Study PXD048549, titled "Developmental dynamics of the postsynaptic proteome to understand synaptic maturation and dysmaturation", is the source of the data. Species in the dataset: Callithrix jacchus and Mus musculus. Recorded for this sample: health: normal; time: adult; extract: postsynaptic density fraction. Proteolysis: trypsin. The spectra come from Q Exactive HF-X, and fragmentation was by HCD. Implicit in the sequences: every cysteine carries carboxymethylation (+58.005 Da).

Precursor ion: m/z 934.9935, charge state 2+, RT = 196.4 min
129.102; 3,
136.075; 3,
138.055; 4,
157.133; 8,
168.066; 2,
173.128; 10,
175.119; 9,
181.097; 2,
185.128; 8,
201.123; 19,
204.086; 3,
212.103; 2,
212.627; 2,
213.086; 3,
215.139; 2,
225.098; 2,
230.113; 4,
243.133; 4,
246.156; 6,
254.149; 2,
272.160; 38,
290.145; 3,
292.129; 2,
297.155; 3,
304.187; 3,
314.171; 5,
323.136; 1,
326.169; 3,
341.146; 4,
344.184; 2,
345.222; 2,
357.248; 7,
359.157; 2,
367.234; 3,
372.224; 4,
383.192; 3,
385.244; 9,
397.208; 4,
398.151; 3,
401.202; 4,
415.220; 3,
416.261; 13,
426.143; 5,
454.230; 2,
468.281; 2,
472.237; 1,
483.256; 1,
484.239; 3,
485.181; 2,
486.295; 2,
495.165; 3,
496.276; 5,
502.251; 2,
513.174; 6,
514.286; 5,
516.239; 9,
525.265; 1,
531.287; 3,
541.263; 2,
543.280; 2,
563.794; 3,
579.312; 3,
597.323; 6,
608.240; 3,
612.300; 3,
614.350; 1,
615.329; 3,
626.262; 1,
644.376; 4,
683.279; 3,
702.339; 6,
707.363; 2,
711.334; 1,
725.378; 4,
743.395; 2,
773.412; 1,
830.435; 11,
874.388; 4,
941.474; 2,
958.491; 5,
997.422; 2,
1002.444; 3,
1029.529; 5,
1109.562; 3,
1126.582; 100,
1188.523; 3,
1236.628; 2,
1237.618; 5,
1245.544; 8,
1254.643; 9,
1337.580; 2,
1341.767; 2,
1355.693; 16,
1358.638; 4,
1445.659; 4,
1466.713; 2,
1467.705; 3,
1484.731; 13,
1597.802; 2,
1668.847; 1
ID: TVAIETQPAQGELDAVAR
ID confidence: very high, 99%
Modified residues: none; Formula: C79H133N23O29; Error: +4.5 ppm; Bond coverage: 16 of 17; Taxon: Callithrix jacchus; Order not shown by the fragments: T1-V2
Annotated peaks: int AI-CO = 157.13, a(2) = 173.13, y(1) = 175.12, int AI = 185.13, b(2) = 201.12, int TQ-H2O = 212.10, int IE-CO = 215.14, int TQ = 230.11, int IE = 243.13, y(2) = 246.16, b(3)-H2O = 254.15, b(3) = 272.16, int QPA = 297.16, int AIE = 314.17, int ETQ-H2O = 341.15, y(3) = 345.22, a(4) = 357.25, int ETQ = 359.16, b(4)-H2O = 367.23, b(4) = 385.24, int AIET = 415.22, y(4) = 416.26, int IETQ = 472.24, a(5) = 486.30, b(5)-H2O = 496.28, b(5) = 514.29, y(5) = 531.29, y(11)++ = 563.79, b(6)-H2O = 597.32, b(6) = 615.33, y(6) = 644.38, b(7)-H2O = 725.38, b(7) = 743.40, y(7) = 773.41, y(8) = 830.44, y(9)-NH3 = 941.47, y(9) = 958.49, y(10) = 1029.53, y(11)-NH3 = 1109.56, y(11) = 1126.58, y(12)-H2O = 1236.63, y(12)-NH3 = 1237.62, y(12) = 1254.64, y(13) = 1355.69, y(14)-H2O = 1466.71, y(14)-NH3 = 1467.71, y(14) = 1484.73, y(15) = 1597.80, y(16) = 1668.85